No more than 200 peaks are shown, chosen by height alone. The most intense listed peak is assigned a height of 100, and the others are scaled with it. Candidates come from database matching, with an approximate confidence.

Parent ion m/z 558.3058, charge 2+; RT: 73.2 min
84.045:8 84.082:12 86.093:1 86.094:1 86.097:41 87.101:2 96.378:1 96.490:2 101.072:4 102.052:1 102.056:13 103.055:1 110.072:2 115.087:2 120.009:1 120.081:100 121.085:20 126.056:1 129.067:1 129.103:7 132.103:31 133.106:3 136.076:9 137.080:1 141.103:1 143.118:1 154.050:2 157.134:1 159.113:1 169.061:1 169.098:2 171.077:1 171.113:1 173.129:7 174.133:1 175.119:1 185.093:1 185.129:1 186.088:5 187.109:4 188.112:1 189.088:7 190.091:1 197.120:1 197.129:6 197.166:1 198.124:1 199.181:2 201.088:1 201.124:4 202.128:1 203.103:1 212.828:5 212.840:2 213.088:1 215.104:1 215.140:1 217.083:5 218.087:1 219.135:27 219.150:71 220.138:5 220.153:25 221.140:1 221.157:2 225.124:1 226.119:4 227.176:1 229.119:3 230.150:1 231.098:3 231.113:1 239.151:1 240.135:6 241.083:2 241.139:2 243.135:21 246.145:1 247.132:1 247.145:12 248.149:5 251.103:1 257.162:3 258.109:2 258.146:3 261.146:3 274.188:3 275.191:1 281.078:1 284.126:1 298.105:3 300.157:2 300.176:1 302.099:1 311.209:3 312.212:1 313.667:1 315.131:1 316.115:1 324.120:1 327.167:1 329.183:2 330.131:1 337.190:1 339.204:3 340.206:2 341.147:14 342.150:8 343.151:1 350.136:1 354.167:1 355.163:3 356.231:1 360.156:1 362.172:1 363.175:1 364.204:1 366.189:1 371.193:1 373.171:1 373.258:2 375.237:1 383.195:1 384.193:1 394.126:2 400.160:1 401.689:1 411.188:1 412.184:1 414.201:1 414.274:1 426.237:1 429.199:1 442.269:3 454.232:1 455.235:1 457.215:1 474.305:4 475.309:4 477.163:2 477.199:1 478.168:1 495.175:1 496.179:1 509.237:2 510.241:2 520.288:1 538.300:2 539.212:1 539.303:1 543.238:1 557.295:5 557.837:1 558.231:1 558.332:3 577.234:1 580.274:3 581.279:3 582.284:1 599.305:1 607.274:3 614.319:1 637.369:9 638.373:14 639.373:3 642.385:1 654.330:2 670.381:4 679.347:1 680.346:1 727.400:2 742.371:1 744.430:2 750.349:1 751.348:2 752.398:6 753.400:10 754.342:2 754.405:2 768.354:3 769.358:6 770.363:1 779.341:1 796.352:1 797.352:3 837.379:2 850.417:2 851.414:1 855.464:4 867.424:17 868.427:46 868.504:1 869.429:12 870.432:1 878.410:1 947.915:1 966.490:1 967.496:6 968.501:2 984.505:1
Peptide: KEAIDLGQEL
Confidence: 99%
Modifications: none | Molecular formula: C48H82N12O18 | Mass error: +9.0 ppm | Intensity explained: 20% | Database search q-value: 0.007 | From protein: Coiled-coil domain-containing protein 18 (CCDC18, Q5T9S5) | Residues: 1127-1136 | Organism: Homo sapiens | Observed mass: 1114.597 Da
What each peak is: 84.045 is imm E-H2O; 84.082 is imm K-NH3; 86.097 is imm L/I; 87.101 is imm L/I M+1; 101.072 is imm Q; 102.056 is imm E; 132.103 is y1+; 133.106 is y1+ M+1; 230.150 is a2+; 240.135 is b2-H2O+; 241.139 is b2-H2O+ M+1; 243.135 is y2-H2O+; 258.146 is b2+; 261.146 is y2+; 329.183 is b3+; 364.204 is b7++; 371.193 is y3-H2O+; 414.274 is a4+; 429.199 is y4-NH3+; 442.269 is b4+; 642.385 is a6+; 670.381 is b6+; 727.400 is b7+; 855.464 is b8+; 966.490 is b9-H2O+; 984.505 is b9+

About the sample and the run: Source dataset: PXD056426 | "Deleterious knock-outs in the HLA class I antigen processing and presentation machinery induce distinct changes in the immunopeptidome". The sample material stems from Homo sapiens. Sample conditions: strain: HAP1; material: cultured cells; extract: HLA class I immunopeptides (W6/32 immunoprecipitation). A protease was not used on the sample before the peptides were measured. The spectra come from Q Exactive HF, and fragmentation was by HCD.